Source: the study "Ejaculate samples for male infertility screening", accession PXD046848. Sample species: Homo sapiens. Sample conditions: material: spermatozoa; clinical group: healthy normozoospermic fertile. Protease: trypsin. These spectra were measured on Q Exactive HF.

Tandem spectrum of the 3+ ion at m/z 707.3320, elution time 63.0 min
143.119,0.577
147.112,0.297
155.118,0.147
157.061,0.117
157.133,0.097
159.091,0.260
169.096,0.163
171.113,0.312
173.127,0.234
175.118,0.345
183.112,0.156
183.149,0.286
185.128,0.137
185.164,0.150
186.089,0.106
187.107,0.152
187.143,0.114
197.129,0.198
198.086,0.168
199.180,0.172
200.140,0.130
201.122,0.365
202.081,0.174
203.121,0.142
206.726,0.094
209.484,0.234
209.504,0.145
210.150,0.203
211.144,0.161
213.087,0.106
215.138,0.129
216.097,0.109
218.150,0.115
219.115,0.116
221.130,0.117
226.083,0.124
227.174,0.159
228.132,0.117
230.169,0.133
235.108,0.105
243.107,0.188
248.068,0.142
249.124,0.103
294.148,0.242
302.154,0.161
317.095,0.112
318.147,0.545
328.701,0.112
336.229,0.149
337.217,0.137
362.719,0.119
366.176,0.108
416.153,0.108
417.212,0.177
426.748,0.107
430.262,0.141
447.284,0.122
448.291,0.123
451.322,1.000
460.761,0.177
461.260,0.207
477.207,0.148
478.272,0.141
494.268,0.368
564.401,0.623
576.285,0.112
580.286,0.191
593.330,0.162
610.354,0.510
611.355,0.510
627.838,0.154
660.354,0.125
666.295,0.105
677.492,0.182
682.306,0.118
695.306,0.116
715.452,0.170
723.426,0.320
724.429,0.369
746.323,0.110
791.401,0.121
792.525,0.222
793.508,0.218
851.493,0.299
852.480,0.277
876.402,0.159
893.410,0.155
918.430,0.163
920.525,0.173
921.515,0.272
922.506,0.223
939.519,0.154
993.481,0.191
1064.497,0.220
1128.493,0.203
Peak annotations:
  147.112 y1
  294.148 y2
  494.268 y4
  593.330 y5
  1128.493 y10
  171.113 b2
  318.147 b3
  417.212 b4
  580.286 b5
  893.410 b8
  430.262 y4-64
  477.207 y8-17^2
  876.402 b8-17
  143.119 a2
Best hit: GLM[+15.9949]VYANQVASDMMVSLM[+15.9949]K (99%)
Formula: C89H150N22O29S4
Calculated mass: 2118.9822 Da
Error: -3.8 ppm
Bond coverage: 10 of 18
From protein: A-kinase anchor protein 4 (AKAP4, Q5JQC9)
Neutral mass: 2118.974 Da
Order taken from the database: G1-L2, A6-Q8, A10-M14, S16-L17